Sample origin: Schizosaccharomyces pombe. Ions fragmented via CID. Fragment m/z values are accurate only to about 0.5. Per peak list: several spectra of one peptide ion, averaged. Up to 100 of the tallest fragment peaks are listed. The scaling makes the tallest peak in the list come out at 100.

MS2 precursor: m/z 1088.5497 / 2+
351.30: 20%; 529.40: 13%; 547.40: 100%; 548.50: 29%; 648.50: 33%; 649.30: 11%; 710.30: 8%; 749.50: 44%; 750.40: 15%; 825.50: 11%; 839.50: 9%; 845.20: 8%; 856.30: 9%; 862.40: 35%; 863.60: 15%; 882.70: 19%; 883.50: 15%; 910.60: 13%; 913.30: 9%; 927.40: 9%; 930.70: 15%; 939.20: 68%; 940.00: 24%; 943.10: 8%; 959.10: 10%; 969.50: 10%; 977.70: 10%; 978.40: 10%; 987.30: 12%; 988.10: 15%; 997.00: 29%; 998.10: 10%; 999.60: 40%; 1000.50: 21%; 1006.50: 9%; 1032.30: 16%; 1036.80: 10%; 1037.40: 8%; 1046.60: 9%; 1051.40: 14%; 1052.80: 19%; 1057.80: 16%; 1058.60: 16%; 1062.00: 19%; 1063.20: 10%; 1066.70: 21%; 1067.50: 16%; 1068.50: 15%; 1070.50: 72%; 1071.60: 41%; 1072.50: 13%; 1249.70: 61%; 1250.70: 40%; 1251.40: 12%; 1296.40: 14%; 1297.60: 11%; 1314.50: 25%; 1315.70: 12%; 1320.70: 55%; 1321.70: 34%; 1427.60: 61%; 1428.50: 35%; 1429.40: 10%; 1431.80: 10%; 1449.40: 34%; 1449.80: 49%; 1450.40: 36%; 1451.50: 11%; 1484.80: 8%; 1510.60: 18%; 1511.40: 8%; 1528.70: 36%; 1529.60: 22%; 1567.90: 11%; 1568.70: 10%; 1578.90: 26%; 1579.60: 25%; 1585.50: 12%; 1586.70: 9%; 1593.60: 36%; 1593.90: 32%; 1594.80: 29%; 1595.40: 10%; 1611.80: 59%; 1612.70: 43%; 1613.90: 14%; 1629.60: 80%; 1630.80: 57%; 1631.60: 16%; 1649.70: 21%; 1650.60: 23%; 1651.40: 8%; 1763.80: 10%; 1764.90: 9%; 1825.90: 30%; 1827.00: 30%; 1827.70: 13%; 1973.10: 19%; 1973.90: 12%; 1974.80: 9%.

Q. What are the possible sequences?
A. LADLNAEEAYSHLTTPVFGK (prob. 0.99)

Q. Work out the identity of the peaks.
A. y3 (351.30), y5-H2O (529.40), y5 (547.40), y5 13C (548.50), y6 (648.50), b7-NH3 (710.30), y7 (749.50), y7 13C (750.40), y15^2 (825.50), b8-NH3 (839.50), b8 (856.30), y8 (862.40), y8 13C (863.60), y16^2 (882.70), b9-NH3 (910.60), b9 (927.40), y17^2 (939.20), y9 (999.60), y9 13C (1000.50), y19^2 (1032.30), y11 (1249.70), y11 13C (1250.70), b12 (1314.50), b12 13C (1315.70), y12 (1320.70), y12 13C (1321.70), b13 (1427.60), b13 13C (1428.50), y13-H2O (1431.80), y13 (1449.80), b14-H2O (1510.60), b14-H2O 13C (1511.40), b14 (1528.70), b14 13C (1529.60), y14 (1578.90), b15-H2O (1611.80), b15-H2O 13C (1612.70), b15 (1629.60), y15 (1649.70), y15 13C (1650.60), y16 (1763.80), y16 13C (1764.90), b17 (1825.90), b17 13C (1827.00), b18 (1973.10), b18 13C (1973.90)

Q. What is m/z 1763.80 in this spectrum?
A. m/z 1763.80 is due to y16, that is, the last 16 residues (NAEEAYSHLTTPVFGK), charge 1+.

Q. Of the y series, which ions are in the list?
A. y3, y5, y6, y7, y8, y9, y11, y12, y13, y14, y15, y16, y17 and y19.

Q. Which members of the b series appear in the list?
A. b8, b9, b12, b13, b14, b15, b17 and b18.